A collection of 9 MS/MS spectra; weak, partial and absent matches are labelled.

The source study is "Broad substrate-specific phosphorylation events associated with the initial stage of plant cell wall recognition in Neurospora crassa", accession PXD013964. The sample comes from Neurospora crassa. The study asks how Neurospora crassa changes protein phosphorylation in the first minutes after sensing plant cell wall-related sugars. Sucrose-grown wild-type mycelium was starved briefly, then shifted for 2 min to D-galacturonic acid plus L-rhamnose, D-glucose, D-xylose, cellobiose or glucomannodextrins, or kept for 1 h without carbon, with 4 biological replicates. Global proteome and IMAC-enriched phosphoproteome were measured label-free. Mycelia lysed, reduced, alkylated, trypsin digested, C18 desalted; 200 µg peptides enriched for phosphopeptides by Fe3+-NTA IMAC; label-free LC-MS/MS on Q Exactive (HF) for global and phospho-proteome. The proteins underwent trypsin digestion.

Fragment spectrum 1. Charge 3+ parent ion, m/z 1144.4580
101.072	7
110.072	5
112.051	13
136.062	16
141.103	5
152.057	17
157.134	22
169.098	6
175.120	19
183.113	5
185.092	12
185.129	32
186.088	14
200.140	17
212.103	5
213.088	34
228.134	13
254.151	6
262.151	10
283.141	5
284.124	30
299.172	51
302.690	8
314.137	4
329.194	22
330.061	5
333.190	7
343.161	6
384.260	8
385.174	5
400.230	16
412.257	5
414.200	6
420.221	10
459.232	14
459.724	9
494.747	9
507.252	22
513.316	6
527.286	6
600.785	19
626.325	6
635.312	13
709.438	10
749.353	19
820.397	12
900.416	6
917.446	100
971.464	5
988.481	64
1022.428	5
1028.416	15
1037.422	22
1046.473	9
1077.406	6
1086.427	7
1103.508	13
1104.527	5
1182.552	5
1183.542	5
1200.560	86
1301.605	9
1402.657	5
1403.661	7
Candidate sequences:
- IANLDDDDS[+79.9663]VHS[+79.9663]TENDQTTPDAPANQSSASR - 0.50
- IANLDDDDS[+79.9663]VHST[+79.9663]ENDQTTPDAPANQSSASR - 0.25
- IANLDDDDSVHS[+79.9663]T[+79.9663]ENDQTTPDAPANQSSASR - 0.20
Fragment annotation (top candidate): 175.120 (y(1)); 262.151 (y(2)); 333.190 (y(3)); 420.221 (y(4)); 507.252 (y(5)); 635.312 (y(6)); 749.353 (y(7)); 820.397 (y(8)); 917.446 (y(9)); 459.232 (y(9)^2+); 988.481 (y(10)); 494.747 (y(10)^2+); 1103.508 (y(11)); 1200.560 (y(12)); 600.785 (y(12)^2+); 1301.605 (y(13)); 1402.657 (y(14)); 185.129 (b(2)); 299.172 (b(3)); 412.257 (b(4)); 527.286 (b(5)); 900.416 (y(9)-17); 971.464 (y(10)-17); 1182.552 (y(12)-18); 1183.542 (y(12)-17); 157.134 (a(2)); 384.260 (a(4)); 141.103 (AP-28 internal); 169.098 (AP internal); 185.092 (PD-28 internal); 186.088 (AN internal); 200.140 (NL-28 internal); 213.088 (PD internal); 228.134 (NL internal); 283.141 (PAN internal); 284.124 (PDA internal); 314.137 (TPD internal); 343.161 (NLD internal); 385.174 (TPDA internal); 414.200 (ANLD internal); 101.072 (immonium Q); 110.072 (immonium H); 1403.661 (y(14) M+1)

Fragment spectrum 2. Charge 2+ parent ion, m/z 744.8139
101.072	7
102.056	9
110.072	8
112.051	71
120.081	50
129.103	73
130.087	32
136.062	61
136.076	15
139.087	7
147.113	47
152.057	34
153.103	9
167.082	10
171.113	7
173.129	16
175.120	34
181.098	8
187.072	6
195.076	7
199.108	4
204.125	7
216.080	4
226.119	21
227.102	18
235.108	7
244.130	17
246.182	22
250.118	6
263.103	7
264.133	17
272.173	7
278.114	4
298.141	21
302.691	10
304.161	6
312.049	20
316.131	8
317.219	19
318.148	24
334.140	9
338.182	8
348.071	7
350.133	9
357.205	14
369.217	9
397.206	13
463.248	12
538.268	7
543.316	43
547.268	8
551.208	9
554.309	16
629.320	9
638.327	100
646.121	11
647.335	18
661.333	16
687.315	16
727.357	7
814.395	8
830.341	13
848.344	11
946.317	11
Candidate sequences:
- [+42.0106]-GSFDKSS[+79.9663]DPEAVK - 0.50
- [+42.0106]-GSFDKS[+79.9663]SDPEAVK - 0.50
Fragment annotation (top candidate): 147.113 (y(1)); 246.182 (y(2)); 317.219 (y(3)); 543.316 (y(5)); 187.072 (b(2)); 334.140 (b(3)); 946.317 (b(8)); 129.103 (y(1)-18); 130.087 (y(1)-17); 727.357 (y(7)-98); 814.395 (y(8)-98); 316.131 (b(3)-18); 848.344 (b(8)-98); 298.141 (PEA internal); 350.133 (SFD internal); 397.206 (PEAV internal); 102.056 (immonium E); 120.081 (immonium F)

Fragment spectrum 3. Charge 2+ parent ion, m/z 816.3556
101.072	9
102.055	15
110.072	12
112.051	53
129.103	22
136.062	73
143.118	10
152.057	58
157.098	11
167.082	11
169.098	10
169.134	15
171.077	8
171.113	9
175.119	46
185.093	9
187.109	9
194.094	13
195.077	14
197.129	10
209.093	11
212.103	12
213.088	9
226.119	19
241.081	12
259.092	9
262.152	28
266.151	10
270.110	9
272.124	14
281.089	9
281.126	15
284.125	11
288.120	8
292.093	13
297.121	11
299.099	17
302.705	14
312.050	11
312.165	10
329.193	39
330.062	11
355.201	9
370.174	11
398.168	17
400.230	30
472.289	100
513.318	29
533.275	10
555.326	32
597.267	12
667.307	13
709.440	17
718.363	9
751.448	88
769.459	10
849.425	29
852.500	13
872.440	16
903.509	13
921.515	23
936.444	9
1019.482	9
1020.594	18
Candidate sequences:
- VGDGSVS[+79.9663]TPVT[+79.9663]PISR - 0.65
- VGDGS[+79.9663]VSTPVT[+79.9663]PISR - 0.30
Fragment annotation (top candidate): 175.119 (y(1)); 262.152 (y(2)); 472.289 (y(4)); 849.425 (y(7)); 157.098 (b(2)); 272.124 (b(3)); 555.326 (y(5)-98); 751.448 (y(7)-98); 852.500 (y(8)-98); 398.168 (b(5)-18); 129.103 (a(2))

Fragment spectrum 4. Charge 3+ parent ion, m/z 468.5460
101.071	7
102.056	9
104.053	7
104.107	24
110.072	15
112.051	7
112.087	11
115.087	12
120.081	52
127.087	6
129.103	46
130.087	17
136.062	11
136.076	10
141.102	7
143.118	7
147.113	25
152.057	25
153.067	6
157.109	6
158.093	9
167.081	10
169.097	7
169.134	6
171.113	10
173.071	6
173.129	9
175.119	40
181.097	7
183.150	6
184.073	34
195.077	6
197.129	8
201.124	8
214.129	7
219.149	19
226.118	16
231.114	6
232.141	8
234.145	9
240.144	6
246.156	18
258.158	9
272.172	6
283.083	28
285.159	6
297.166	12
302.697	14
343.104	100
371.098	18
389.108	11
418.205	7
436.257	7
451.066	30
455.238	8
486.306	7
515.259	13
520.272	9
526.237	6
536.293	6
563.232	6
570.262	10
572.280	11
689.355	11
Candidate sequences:
- RTS[+79.9663]QDLEM[+15.9949]LSK - 0.75
- RT[+79.9663]SQDLEM[+15.9949]LSK - 0.15
Fragment annotation (top candidate): 147.113 (y(1)); 234.145 (y(2)); 258.158 (b(2)); 129.103 (y(1)-18); 130.087 (y(1)-17); 240.144 (b(2)-18); 455.238 (b(4)-98); 570.262 (b(5)-98); 101.071 (immonium Q); 102.056 (immonium E); 104.053 (immonium M); 112.087 (immonium R-17)

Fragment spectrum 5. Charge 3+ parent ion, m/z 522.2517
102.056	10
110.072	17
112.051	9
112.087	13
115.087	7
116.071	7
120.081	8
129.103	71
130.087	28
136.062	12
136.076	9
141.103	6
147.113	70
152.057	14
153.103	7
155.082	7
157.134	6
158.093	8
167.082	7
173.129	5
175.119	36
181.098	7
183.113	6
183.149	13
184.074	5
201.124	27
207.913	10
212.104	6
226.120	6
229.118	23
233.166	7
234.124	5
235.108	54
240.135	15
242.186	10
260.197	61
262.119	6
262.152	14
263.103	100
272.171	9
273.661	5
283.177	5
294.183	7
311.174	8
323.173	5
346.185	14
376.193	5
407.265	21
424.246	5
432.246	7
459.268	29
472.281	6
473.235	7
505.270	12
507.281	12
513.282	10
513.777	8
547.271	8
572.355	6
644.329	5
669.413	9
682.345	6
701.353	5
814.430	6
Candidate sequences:
- EKVEDNT[+79.9663]PILGNR - 0.90
Calculated monoisotopic mass: 1563.7294 Da
Residues the ladder does not order: E1-T7, G11-N12
Fragment annotation: 175.119 (y(1)); 346.185 (y(3)); 459.268 (y(4)); 572.355 (y(5)); 669.413 (y(6)); 158.093 (y(1)-17); 240.135 (b(2)-18); 102.056 (a(1)); 112.087 (immonium R-17)

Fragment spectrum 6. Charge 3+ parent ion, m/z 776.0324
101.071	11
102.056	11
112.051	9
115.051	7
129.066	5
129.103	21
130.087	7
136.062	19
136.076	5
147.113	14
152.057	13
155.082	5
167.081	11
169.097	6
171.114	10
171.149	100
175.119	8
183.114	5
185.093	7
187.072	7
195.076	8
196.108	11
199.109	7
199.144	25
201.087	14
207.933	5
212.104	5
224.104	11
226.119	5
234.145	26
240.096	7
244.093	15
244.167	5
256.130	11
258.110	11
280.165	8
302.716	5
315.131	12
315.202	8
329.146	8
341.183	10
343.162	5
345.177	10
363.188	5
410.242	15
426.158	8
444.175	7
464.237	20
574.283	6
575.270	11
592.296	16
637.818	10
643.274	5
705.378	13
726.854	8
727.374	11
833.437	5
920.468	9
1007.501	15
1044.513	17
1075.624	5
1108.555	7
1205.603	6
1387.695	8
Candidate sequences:
- VVGGEAEQALS[+79.9663]PTSSQIQTESK - 0.99
Calculated monoisotopic mass: 2325.0737 Da
Residues the ladder does not order: G3-S11
Fragment annotation: 147.113 (y(1)); 234.145 (y(2)); 363.188 (y(3)); 464.237 (y(4)); 592.296 (y(5)); 705.378 (y(6)); 833.437 (y(7)); 920.468 (y(8)); 1007.501 (y(9)); 1108.555 (y(10)); 1205.603 (y(11)); 199.144 (b(2)); 129.103 (y(1)-18); 130.087 (y(1)-17); 345.177 (y(3)-18); 574.283 (y(5)-18); 575.270 (y(5)-17); 637.818 (y(12)-98^2+); 171.149 (a(2)); 115.051 (GG internal); 171.114 (PT-28 internal); 187.072 (GE internal); 199.109 (PT internal); 201.087 (EA internal); 240.096 (EQ-18 internal); 244.093 (GGE internal); 258.110 (EQ internal); 315.131 (GGEA internal); 329.146 (AEQ internal); 343.162 (VGGE internal); 101.071 (immonium Q); 102.056 (immonium E)

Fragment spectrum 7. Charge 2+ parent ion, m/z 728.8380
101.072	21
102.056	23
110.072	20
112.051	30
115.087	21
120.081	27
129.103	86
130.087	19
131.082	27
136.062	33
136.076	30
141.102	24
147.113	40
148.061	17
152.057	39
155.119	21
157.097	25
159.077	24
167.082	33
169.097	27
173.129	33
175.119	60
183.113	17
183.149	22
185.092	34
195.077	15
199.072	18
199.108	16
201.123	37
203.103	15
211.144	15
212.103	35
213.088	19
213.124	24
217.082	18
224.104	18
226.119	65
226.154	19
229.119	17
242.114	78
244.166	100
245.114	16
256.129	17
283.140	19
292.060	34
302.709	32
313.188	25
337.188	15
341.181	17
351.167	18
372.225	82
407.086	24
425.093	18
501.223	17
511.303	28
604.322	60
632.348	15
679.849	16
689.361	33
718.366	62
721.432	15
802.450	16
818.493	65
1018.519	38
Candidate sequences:
- SAT[+79.9663]VSELGPYPQK - 0.90
- S[+79.9663]ATVSELGPYPQK - 0.05
Calculated monoisotopic mass: 1455.6647 Da
Residues the ladder does not order: S1-A2, T3-V4, S5-E6, P9-Y10, P11-Q12
Fragment annotation (top candidate): 147.113 (y(1)); 372.225 (y(3)); 632.348 (y(5)); 689.361 (y(6)); 802.450 (y(7)); 1018.519 (y(9)); 159.077 (b(2)); 129.103 (y(1)-18); 130.087 (y(1)-17); 242.114 (b(3)-98); 341.181 (b(4)-98); 131.082 (a(2)); 679.849 (precursor-98^2+); 101.072 (immonium Q); 102.056 (immonium E); 136.076 (immonium Y)

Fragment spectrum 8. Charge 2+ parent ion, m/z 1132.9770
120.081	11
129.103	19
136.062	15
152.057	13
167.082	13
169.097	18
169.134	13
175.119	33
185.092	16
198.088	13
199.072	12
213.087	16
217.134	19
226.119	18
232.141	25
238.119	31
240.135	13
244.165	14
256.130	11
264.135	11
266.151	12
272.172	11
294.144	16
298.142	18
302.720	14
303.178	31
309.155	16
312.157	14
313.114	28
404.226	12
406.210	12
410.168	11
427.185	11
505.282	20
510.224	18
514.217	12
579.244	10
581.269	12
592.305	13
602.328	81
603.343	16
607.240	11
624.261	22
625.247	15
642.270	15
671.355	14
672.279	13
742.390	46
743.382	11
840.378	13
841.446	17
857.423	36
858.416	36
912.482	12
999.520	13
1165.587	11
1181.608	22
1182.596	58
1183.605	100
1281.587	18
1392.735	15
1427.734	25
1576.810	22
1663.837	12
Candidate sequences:
- ETVDT[+79.9663]NPFPSSAVAS[+79.9663]PTTAGR - 0.70
- ET[+79.9663]VDTNPFPSSAVAS[+79.9663]PTTAGR - 0.30
Fragment annotation (top candidate): 175.119 (y(1)); 232.141 (y(2)); 303.178 (y(3)); 404.226 (y(4)); 602.328 (y(6)); 1281.587 (y(13)); 671.355 (y(7)-98); 742.390 (y(8)-98); 999.520 (y(11)-98); 1183.605 (y(13)-98); 592.305 (y(13)-98^2+); 1427.734 (y(15)-98); 213.087 (b(2)-18); 312.157 (b(3)-18); 427.185 (b(4)-18); 642.270 (b(6)-98); 167.082 (PS-18 internal); 185.092 (PS internal); 120.081 (immonium F)

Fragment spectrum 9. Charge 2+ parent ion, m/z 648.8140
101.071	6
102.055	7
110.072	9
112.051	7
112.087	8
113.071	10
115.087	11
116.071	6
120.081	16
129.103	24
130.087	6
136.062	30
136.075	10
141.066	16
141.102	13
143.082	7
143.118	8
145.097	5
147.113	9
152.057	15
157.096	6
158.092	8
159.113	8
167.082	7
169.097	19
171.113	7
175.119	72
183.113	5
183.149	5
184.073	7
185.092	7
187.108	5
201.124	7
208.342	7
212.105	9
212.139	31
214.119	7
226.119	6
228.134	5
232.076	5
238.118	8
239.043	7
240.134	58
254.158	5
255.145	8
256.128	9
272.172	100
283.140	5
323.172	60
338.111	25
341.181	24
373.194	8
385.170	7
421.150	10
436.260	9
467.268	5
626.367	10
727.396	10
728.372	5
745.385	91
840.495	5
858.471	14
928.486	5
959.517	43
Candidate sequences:
- S[+79.9663]AVTLPSALSDR - 0.90
Calculated monoisotopic mass: 1295.6122 Da
Residues the ladder does not order: S1-A2, P6-D11
Fragment annotation: 175.119 (y(1)); 745.385 (y(7)); 373.194 (y(7)^2+); 858.471 (y(8)); 959.517 (y(9)); 239.043 (b(2)); 338.111 (b(3)); 158.092 (y(1)-17); 141.066 (b(2)-98); 240.134 (b(3)-98); 341.181 (b(4)-98); 421.150 (b(4)-18); 238.118 (PSA-18 internal); 256.128 (PSA internal); 112.087 (immonium R-17)